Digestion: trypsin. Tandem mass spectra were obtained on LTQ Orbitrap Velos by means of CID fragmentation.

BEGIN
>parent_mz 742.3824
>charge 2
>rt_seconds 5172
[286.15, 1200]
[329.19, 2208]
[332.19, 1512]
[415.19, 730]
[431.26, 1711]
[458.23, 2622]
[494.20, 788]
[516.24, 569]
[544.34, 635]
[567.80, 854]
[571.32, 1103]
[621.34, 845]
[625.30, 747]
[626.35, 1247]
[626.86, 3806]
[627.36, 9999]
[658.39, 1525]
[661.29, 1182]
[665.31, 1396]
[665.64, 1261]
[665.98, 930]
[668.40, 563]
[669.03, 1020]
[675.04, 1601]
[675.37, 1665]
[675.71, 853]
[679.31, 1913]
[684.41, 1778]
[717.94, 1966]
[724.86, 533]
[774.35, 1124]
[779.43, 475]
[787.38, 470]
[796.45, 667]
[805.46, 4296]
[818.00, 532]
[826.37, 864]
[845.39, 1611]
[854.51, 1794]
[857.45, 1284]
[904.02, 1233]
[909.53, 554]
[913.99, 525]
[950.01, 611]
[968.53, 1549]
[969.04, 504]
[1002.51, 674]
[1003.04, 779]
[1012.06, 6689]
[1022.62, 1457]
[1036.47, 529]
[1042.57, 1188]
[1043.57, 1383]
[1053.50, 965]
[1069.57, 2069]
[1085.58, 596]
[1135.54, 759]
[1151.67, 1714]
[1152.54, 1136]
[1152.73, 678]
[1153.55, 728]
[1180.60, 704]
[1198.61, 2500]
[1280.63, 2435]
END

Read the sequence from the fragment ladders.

The precursor appears at m/z 742.3824 with charge 2+; its neutral mass is 1482.750 Da.

We read the y series from the C-terminus, starting from water plus a proton (19.018):
y? 332.19: +313.17 = unidentified residues
y? 431.26: +99.07 = V
y? 544.34: +113.08 = L/I
y? 658.39: +114.05 = N
y? 805.46: +147.07 = F
y? 968.53: +163.07 = Y
y? 1069.57: +101.04 = T
y? 1198.61: +129.04 = E
From the last y ion to the whole peptide (MH+): 285.15 = a mass that would fit E + R, or V + W

b series, N-terminal end first, starting from the mass of a proton (1.007):
b2 286.15: +285.14 = a mass that would fit E + R, or V + W
b3 415.19: +129.04 = E
b4 516.24: +101.05 = T
b5 679.31: +163.07 = Y
b6 826.37: +147.06 = F
b8 1053.50: +227.13 = a mass that would fit A + R, or L/I + N, or Q + V
b10 1280.63: +227.13 = a mass that would fit A + R, or L/I + N, or Q + V
Between the last b ion and the whole peptide (MH+ - H2O): 185.12 = a mass that would fit G + K

The complement of y 332.19 lies 128.06 from b 1280.63: Q

Partial sequence: {285.14}ETYFNLVQ{185.12}. Any L could be I.

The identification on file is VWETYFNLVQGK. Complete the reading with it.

VW weighs 285.148, for the gap of 285.14.
GK weighs 185.116, for the gap of 185.12.
The whole peptide comes to 1482.751 Da, against 1482.750 measured.

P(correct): 99%
Labelled peaks: 286.15 b2+, 332.19 y3+, 415.19 b3+, 431.26 y4+, 516.24 b4+, 544.34 y5+, 658.39 y6+, 661.29 b5-H2O+, 679.31 b5+, 805.46 y7+, 826.37 b6+, 968.53 y8+, 1036.47 b8-NH3+, 1053.50 b8+, 1069.57 y9+, 1135.54 b9-NH3+, 1180.60 y10-H2O+, 1198.61 y10+, 1280.63 b10+